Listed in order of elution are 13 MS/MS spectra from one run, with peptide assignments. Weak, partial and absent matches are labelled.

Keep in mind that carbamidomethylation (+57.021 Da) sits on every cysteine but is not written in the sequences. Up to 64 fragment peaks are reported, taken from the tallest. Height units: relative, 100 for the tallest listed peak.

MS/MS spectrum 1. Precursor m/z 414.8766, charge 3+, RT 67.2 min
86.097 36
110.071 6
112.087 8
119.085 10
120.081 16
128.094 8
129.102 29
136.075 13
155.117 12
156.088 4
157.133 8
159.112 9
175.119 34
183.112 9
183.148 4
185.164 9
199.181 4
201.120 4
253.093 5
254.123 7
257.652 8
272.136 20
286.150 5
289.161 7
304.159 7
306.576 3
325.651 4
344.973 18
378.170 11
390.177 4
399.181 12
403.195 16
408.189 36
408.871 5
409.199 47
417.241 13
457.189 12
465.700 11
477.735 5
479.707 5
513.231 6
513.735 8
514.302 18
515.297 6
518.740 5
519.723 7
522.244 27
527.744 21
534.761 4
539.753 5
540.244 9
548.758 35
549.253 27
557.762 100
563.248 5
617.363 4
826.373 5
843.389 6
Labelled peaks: 86.10 [Imm-L/I] | 112.09 [Imm-R-NH3] | 120.08 [Imm-F] | 175.12 [y1] | 183.11 [b2-NH3] | 272.14 [y2-NH3] | 289.16 [y2] | 325.65 [y5-H2O++] | 399.18 [y6-H2O++] | 408.19 [y6++] | 408.87 [p-H2O+++] | 409.20 [p-NH3+++] | 457.19 [y7-NH3++] | 465.70 [y7++] | 477.74 [b8++] | 513.74 [y8-NH3++] | 522.24 [y8++] | 548.76 [y9-H2O++] | 549.25 [y9-NH3++] | 557.76 [y9++]
Candidate: KAIDFLVENR with a calcium ion in place of two protons (+37.947 Da); the site is not settled
Estimated probability: 0.90
Neutral mass: 1241.608 Da

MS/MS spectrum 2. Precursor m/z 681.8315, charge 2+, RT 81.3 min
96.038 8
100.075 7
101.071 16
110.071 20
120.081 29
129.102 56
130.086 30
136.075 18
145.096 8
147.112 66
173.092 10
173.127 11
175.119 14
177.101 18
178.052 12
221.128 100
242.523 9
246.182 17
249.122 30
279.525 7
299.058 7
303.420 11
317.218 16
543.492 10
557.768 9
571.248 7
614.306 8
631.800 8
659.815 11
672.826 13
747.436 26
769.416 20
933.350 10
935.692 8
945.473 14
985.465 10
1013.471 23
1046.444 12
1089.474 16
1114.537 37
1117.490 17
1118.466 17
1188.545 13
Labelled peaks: 120.08 [Imm-F] | 129.10 [y1-H2O] | 130.09 [y1-NH3] | 136.08 [Imm-Y] | 147.11 [y1] | 221.13 [a2] | 246.18 [y2] | 249.12 [b2] | 317.22 [y3] | 557.77 [y10++] | 672.83 [p-H2O++] | 747.44 [y7] | 933.35 [b8] | 1013.47 [y9] | 1046.44 [b9] | 1114.54 [y10] | 1117.49 [b10]
Candidate: TFTDEPYGIAVK with a sodium ion in place of a proton (+21.982 Da) (unlocalised)
Estimated probability: 0.90
Neutral mass: 1361.648 Da

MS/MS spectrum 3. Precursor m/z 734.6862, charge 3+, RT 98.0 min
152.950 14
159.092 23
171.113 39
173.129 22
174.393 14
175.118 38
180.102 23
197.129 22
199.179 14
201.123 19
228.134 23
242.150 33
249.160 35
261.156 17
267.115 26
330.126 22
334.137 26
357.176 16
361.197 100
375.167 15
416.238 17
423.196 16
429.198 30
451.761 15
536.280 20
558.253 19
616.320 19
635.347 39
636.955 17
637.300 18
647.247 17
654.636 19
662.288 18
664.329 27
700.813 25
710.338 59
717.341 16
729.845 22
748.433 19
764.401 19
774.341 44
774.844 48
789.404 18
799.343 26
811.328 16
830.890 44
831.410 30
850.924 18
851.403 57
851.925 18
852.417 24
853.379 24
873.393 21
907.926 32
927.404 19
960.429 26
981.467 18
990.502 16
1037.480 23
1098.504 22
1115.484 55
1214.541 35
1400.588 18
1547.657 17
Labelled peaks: 171.11 [b2] | 175.12 [y1] | 330.13 [int AEE] | 334.14 [int FGE] | 429.20 [b4] | 558.25 [y10++] | 662.29 [y5] | 700.81 [y13++] | 774.34 [y14++] | 774.84 [y14++ isotope] | 799.34 [y6] | 830.89 [y15++] | 927.40 [y8] | 1115.48 [y10] | 1214.54 [y11]
Candidate: VAEEIIFGEVSTGAHN(-17.03)DFQR
Estimated probability: 0.60
Runners-up: VAEEIIFGEVSTGAHNDFQ(-17.03)R 0.10
Positional isomers that this scan does not fully resolve.
Neutral mass: 2201.037 Da

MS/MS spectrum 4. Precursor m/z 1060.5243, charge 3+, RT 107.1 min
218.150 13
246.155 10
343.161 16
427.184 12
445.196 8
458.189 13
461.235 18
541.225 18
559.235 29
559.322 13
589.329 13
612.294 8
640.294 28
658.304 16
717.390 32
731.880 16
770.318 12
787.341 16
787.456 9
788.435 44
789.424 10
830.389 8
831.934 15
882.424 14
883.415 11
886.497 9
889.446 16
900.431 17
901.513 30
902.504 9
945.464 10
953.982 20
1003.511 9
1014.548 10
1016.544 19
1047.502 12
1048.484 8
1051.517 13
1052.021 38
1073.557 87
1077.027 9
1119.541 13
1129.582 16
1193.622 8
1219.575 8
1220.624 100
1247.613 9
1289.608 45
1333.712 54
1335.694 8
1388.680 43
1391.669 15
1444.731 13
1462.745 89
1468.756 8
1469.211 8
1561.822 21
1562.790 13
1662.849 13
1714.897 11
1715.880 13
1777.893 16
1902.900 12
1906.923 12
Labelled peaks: 246.16 [y2] | 559.32 [y5] | 612.29 [b6-H2O] | 830.39 [b16-H2O++] | 886.50 [y8] | 945.46 [b18++] | 1014.55 [y9] | 1119.54 [b10] | 1129.58 [y10] | 1289.61 [y11] | 1388.68 [y12]
Candidate: ETTANIGRFEGGTQTNIVCDQVDILAEAR isolated at M+1
Estimated probability: 0.90
Monoisotopic mass: 3177.5361 Da
Explained intensity: 14%
Neutral mass: 3178.551 Da (M+1 peak)
Stretches of unproven order: E1-E10, G11-I17, V22-I24, L25-E27, A28-R29

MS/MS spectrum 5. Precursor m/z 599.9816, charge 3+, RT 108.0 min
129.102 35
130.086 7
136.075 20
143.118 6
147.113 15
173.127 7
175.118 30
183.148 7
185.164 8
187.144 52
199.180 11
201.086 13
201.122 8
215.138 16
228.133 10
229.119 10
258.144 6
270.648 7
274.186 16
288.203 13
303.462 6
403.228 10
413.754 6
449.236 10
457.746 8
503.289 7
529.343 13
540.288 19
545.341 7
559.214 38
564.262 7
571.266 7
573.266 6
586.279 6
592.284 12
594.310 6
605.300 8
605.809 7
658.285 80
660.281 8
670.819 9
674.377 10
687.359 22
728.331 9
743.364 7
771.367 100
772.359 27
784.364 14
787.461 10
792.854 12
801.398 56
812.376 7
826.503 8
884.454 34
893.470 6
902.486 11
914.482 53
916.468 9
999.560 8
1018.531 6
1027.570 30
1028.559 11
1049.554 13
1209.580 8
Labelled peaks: 173.13 [int SI-CO] | 175.12 [y1] | 201.12 [int SI] | 228.13 [int LN] | 229.12 [int EV] | 270.65 [y4++] | 274.19 [y2] | 403.23 [y3] | 449.24 [y7-NH3++] | 457.75 [y7++] | 540.29 [y4] | 559.21 [b5] | 594.31 [p-NH3+++] | 658.29 [b6] | 687.36 [y5] | 771.37 [b7] | 784.36 [y6-NH3] | 801.40 [y6] | 884.45 [b8] | 914.48 [y7] | 1027.57 [y8]
Candidate: M(+15.99)NSID(-18.01)VIILNFHEVR
Estimated probability: 0.55
Runners-up: M(+15.99)NS(-18.01)IDVIILNFHEVR 0.30
Positional isomers that this scan does not fully resolve.
Neutral mass: 1796.923 Da

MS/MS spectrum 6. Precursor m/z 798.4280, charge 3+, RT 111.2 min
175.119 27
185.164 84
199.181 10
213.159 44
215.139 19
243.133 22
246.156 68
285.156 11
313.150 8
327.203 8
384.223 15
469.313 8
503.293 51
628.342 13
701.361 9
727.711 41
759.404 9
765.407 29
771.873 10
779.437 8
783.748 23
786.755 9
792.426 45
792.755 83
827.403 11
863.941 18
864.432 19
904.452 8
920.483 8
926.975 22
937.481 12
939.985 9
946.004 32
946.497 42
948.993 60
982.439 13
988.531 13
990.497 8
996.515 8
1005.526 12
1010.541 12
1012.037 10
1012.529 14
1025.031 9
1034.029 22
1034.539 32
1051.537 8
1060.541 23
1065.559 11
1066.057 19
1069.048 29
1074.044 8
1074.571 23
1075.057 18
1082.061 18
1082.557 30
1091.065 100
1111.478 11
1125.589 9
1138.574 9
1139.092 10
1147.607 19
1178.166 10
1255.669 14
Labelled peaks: 175.12 [y1] | 185.16 [a2] | 213.16 [b2] | 215.14 [int LT] | 246.16 [y2] | 285.16 [int LNG] | 327.20 [b3] | 384.22 [b4] | 503.29 [y4] | 727.71 [y21+++] | 765.41 [y22+++] | 771.87 [y14++] | 792.43 [p-H2O+++] | 792.76 [p-NH3+++] | 863.94 [y16++] | 920.48 [y17++] | 939.99 [y18-H2O++] | 948.99 [y18++] | 996.52 [y19-H2O++] | 1005.53 [y19++] | 1025.03 [y20-H2O++] | 1034.03 [y20++] | 1034.54 [y20++ isotope] | 1065.56 [b21-H2O++] | 1066.06 [b21-NH3++] | 1074.57 [b21++] | 1082.06 [y21-H2O++] | 1082.56 [y21-NH3++] | 1091.07 [y21++] | 1139.09 [y22-NH3++] | 1147.61 [y22++]
Candidate: VLNGLGIAILSTSQGVLTDKEAR and a calcium ion in place of two protons (+37.947 Da), position not fixed by the fragments
Estimated probability: 0.90
Neutral mass: 2392.262 Da

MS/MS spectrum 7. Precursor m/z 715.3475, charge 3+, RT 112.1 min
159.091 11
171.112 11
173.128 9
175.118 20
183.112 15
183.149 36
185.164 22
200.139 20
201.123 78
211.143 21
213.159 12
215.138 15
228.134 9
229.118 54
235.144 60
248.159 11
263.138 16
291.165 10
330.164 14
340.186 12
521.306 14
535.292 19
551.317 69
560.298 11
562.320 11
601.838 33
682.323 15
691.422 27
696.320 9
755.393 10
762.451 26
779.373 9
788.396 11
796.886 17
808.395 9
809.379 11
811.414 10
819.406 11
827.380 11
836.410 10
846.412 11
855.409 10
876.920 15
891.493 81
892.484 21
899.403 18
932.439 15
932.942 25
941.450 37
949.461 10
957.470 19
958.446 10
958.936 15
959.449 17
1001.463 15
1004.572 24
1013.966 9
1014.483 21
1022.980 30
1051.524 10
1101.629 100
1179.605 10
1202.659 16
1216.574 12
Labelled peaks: 235.14 [a2] | 248.16 [y2] | 263.14 [b2] | 562.32 [y5] | 682.32 [y17+++] | 819.41 [y14++] | 876.92 [y15++] | 899.40 [b15++] | 932.44 [y16-H2O++] | 932.94 [y16-NH3++] | 941.45 [y8] | 1013.97 [y17-H2O++] | 1014.48 [y17-NH3++] | 1022.98 [y17++]
Candidate: VYEDEHVLAFLDISQVTK with a calcium ion in place of two protons (+37.947 Da) (unlocalised)
Estimated probability: 0.40
Neutral mass: 2143.021 Da

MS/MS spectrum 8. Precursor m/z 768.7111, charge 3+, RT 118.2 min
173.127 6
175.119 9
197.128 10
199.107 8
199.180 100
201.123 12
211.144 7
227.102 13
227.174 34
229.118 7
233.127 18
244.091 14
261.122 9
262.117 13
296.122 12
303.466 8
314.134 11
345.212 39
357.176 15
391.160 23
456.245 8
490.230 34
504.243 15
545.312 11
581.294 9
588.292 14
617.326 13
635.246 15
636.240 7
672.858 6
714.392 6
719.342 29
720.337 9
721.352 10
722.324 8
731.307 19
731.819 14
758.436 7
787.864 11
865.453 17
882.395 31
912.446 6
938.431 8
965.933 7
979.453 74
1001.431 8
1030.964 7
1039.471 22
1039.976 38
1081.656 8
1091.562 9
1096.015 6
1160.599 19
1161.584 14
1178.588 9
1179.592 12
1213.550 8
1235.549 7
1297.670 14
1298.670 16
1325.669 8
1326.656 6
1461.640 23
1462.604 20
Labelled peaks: 199.11 [int PT] | 199.18 [a2] | 211.14 [int LP] | 227.10 [int EP] | 227.17 [b2] | 229.12 [y4-NH3++] | 233.13 [int PY-CO] | 244.09 [int NE] | 261.12 [int PY] | 262.12 [int FN] | 345.21 [y3] | 357.18 [int NEI] | 391.16 [int FNE] | 456.25 [y4-H2O] | 490.23 [y8++] | 504.24 [int IFNE] | 588.29 [y5] | 617.33 [b5] | 635.25 [int PYMNE] | 719.34 [y6] | 722.32 [y12-H2O++] | 731.31 [y12++] | 787.86 [y13++] | 882.40 [y7] | 965.93 [y16++] | 979.45 [y8] | 1030.96 [y17-NH3++] | 1039.47 [y17++] | 1039.98 [y17++ isotope] | 1091.56 [b9] | 1096.02 [y18++] | 1160.60 [b10-H2O] | 1161.58 [b10-NH3] | 1178.59 [b10] | 1179.59 [b10 isotope] | 1213.55 [y10] | 1297.67 [a11] | 1298.67 [a11 isotope] | 1325.67 [b11] | 1461.64 [y12]
Candidate: LIFNEILPESFPYMNEPTK + a sodium ion in place of a proton (+21.982 Da) (site open)
Estimated probability: 0.90
Neutral mass: 2303.111 Da

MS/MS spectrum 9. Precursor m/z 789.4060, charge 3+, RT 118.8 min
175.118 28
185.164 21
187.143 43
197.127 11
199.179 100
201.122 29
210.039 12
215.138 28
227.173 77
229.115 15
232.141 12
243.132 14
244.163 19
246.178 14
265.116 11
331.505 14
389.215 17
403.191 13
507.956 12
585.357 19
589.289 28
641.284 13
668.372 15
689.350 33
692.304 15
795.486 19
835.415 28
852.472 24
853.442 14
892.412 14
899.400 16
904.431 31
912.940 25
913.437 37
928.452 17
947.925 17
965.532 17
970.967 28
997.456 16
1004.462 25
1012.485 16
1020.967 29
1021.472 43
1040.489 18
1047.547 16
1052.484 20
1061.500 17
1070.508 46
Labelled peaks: 199.18 [a2] | 227.17 [b2] | 246.18 [y2] | 585.36 [y5] | 795.49 [y7] | 904.43 [y17-NH3++] | 912.94 [y17++] | 913.44 [y17++ isotope] | 1020.97 [y19++] | 1021.47 [y19++ isotope] | 1061.50 [y20-H2O++] | 1070.51 [y20++]
Candidate: LIVTDGVFSMDGNIAPLPEIVK, carrying a calcium ion in place of two protons (+37.947 Da) at an undetermined site
Estimated probability: 0.40
Neutral mass: 2365.196 Da

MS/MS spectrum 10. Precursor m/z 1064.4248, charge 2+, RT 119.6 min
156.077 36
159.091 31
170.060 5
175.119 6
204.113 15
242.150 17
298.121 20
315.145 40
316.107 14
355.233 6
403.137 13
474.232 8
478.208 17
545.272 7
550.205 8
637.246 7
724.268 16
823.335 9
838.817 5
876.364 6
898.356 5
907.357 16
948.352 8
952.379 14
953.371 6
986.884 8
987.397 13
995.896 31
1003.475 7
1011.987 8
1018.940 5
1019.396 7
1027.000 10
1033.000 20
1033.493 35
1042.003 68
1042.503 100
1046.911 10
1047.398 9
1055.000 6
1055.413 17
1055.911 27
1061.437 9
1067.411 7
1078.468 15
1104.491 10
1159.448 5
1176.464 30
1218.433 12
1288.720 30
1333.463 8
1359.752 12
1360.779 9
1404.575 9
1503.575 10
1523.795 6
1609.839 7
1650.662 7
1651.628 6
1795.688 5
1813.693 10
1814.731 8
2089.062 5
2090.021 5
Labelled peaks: 156.08 [y1] | 159.09 [Imm-W] | 298.12 [b2-NH3] | 315.15 [b2] | 316.11 [y2] | 403.14 [y3] | 478.21 [b3] | 550.21 [y4] | 637.25 [y5] | 724.27 [y6] | 823.34 [y7] | 898.36 [y15-H2O++] | 907.36 [y15++] | 948.35 [b7] | 952.38 [y8] | 1055.41 [p-H2O++] | 1055.91 [p-NH3++] | 1061.44 [b8] | 1067.41 [y9] | 1159.45 [b9-NH3] | 1176.46 [b9] | 1333.46 [y11] | 1404.58 [b11] | 1503.58 [y13] | 1813.69 [y15]
Candidate: WQYFGIDLDEVSSFSCH + a calcium ion in place of two protons (+37.947 Da) (site open)
Estimated probability: 0.90
Neutral mass: 2126.835 Da

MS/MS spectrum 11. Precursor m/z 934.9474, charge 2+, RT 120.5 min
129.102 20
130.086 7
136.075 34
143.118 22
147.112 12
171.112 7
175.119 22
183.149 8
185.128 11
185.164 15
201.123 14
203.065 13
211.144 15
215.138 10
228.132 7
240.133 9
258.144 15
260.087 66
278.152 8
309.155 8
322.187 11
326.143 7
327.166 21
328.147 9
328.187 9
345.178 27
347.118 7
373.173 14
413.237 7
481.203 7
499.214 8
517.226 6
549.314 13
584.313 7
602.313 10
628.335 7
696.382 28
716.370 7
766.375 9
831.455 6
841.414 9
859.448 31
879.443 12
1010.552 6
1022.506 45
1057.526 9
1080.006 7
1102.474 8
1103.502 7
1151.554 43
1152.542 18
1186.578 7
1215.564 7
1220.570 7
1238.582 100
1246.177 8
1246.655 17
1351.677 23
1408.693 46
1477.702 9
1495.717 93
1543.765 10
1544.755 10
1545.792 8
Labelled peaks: 136.08 [Imm-Y] | 143.12 [int GI-CO] | 171.11 [int GI] | 175.12 [y1] | 201.12 [int IS] | 203.07 [b2] | 228.13 [int NL] | 240.13 [int GIS-H2O] | 258.14 [int GIS] | 260.09 [b3] | 322.19 [y2] | 345.18 [a4] | 373.17 [b4] | 499.21 [b6-H2O] | 517.23 [b6] | 549.31 [y4] | 696.38 [y5] | 859.45 [y6] | 1022.51 [y7] | 1151.55 [y8] | 1220.57 [y9-H2O] | 1238.58 [y9] | 1351.68 [y10] | 1408.69 [y11] | 1477.70 [y12-H2O] | 1495.72 [y12]
Candidate: SDGISGLSEYYFNLFR isolated at M+1
Estimated probability: 0.99
Monoisotopic mass: 1866.8788 Da
Explained intensity: 66%
Neutral mass: 1867.880 Da (M+1 peak)
Stretches of unproven order: S1-D2, N13-L14

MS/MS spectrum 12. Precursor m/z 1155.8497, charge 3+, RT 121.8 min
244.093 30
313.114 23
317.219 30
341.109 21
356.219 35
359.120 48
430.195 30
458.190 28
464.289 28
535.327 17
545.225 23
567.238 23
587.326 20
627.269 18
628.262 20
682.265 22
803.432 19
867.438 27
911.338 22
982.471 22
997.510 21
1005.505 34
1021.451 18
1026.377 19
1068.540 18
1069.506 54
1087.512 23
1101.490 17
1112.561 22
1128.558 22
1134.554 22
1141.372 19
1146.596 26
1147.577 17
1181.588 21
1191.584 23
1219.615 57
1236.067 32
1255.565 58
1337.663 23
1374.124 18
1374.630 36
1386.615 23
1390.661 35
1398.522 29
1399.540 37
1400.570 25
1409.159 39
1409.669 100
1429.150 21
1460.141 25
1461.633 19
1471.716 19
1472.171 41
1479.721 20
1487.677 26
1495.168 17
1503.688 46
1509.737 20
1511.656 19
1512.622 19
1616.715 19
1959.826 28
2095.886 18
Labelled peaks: 244.09 [b3] | 317.22 [y3] | 341.11 [b4-H2O] | 359.12 [b4] | 430.20 [a5] | 458.19 [b5] | 464.29 [y4] | 535.33 [y5] | 545.23 [b6] | 867.44 [y8] | 982.47 [y9] | 1005.51 [y10-CH4SO] | 1069.51 [y10] | 1134.55 [y19-H2O++] | 1191.58 [y11-CH4SO] | 1236.07 [y21++] | 1255.57 [y11] | 1374.12 [y23++] | 1374.63 [y23++ isotope] | 1386.62 [y12] | 1460.14 [y25++] | 1487.68 [y13] | 1495.17 [y26-NH3++] | 1503.69 [y26++] | 1959.83 [b18-NH3]
Candidate: GEGDVSGDFEGQLDQWKQTMWSDAM(+15.99)NAFGLK isolated at M+2
Estimated probability: 0.99
Monoisotopic mass: 3462.5133 Da
Explained intensity: 43%
Neutral mass: 3464.527 Da (M+2 peak)
Stretches of unproven order: G1-G3, G7-D8, F9-E10, G11-Q18, A24-N26, G29-K31

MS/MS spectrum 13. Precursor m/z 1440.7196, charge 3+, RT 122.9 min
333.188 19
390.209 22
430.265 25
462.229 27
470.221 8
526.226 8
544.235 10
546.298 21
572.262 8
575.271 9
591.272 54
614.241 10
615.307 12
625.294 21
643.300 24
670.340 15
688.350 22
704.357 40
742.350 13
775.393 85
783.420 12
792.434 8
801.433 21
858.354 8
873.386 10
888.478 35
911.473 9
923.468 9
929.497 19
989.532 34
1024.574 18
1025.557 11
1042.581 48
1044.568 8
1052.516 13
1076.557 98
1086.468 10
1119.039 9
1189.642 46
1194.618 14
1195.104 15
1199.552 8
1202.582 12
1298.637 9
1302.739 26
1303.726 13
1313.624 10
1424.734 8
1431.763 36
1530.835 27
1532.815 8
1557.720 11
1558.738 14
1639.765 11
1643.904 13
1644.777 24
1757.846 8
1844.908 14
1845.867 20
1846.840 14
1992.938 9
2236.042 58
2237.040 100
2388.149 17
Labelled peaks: 333.19 [y3] | 462.23 [y4] | 575.27 [b6] | 591.27 [y5] | 614.24 [int PGDNTE] | 670.34 [b7-H2O] | 688.35 [b7] | 704.36 [y6] | 775.39 [y7] | 783.42 [b8-H2O] | 801.43 [b8] | 888.48 [y8] | 911.47 [b9-H2O] | 929.50 [b9] | 989.53 [y9] | 1024.57 [b10-H2O] | 1025.56 [b10-NH3] | 1042.58 [b10] | 1076.56 [y10] | 1189.64 [y11] | 1302.74 [y12] | 1431.76 [y13] | 1530.84 [y14] | 1643.90 [y15]
Candidate: TTDVTGIIQLPEGVEMVM(+15.99)PGDNTEMIVELISTIAIEEGTR isolated at M+2
Estimated probability: 0.35
Runners-up: TTDVTGIIQLPEGVEM(+15.99)VMPGDNTEMIVELISTIAIEEGTR isolated at M+2 0.30; TTDVTGIIQLPEGVEMVMPGDNTEM(+15.99)IVELISTIAIEEGTR isolated at M+2 0.20
Positional isomers that this scan does not fully resolve.
Neutral mass: 4319.137 Da (M+2 peak)

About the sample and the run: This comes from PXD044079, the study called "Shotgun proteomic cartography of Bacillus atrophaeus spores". Source species: Bacillus atrophaeus ATCC 9372. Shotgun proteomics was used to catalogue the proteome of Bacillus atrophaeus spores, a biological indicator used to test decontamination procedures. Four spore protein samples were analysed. Spore proteins briefly migrated on SDS-PAGE, excised as a single band, trypsin digested, and analysed by LC-MS/MS on a Q Exactive HF. Recorded for this sample: strain: ATCC 9372; material: spores; extract: SDS-PAGE single band, trypsin digest. Cleaved with trypsin. Measurements were performed with Q Exactive HF as the instrument.